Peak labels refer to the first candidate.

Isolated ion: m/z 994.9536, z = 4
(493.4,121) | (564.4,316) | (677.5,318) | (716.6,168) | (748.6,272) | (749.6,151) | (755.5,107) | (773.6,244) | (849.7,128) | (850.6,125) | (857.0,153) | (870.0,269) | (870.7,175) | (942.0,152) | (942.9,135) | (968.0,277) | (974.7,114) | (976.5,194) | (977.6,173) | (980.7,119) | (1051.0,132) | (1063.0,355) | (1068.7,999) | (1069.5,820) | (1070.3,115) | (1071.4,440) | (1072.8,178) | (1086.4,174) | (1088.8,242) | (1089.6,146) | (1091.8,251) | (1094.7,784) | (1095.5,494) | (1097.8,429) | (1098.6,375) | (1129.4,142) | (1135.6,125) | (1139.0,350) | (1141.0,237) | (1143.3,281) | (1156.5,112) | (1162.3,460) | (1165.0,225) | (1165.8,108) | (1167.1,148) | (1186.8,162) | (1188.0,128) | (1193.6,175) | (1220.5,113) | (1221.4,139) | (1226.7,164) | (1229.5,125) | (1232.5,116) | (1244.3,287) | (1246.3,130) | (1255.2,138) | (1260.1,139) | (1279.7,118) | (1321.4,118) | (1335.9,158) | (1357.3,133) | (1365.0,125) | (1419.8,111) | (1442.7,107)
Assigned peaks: 493.4 (y4), 564.4 (y5 +A), 677.5 (y6 +L), 748.6 (y7 +A), 849.7 (y8 +T), 1419.8 (y14), 1068.7 (y29^3+), 1097.8 (y30^3+ +S), 1226.7 (y34^3+), 773.6 (b8), 870.7 (b9 +P), 1071.4 (b20^2+), 1135.6 (b21^2+ +Q), 1335.9 (b24^2+ +TWL), 755.5 (b8-H2O), 749.6 (y7 M+1)
Best hit: TVVVSAESPPQM(+15.99)DESSC(+57.02)PSHQTWLEGAEATALAC(+57.02)SAR selected as M+1
Confidence in the match: 0.80
Not ruled out: TVVVSAESPPQM(+15.99)DESSC(+57.02)PSHQ(+0.98)TWLEGAEATALAC(+57.02)SAR (confidence 0.10)
The 1 Da shift has two readings: isotope or deamidation.
Organism: Mus musculus
Neutral mass: 3975.785 Da (M+1 peak)

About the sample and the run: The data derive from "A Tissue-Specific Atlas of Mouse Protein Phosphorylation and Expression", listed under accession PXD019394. In terms of species, the sample is from Mus musculus. Protein digestion was performed with trypsin. Acquisition details: instrument LTQ Orbitrap, fragmentation CID. Fragment m/z values are accurate only to about 0.5.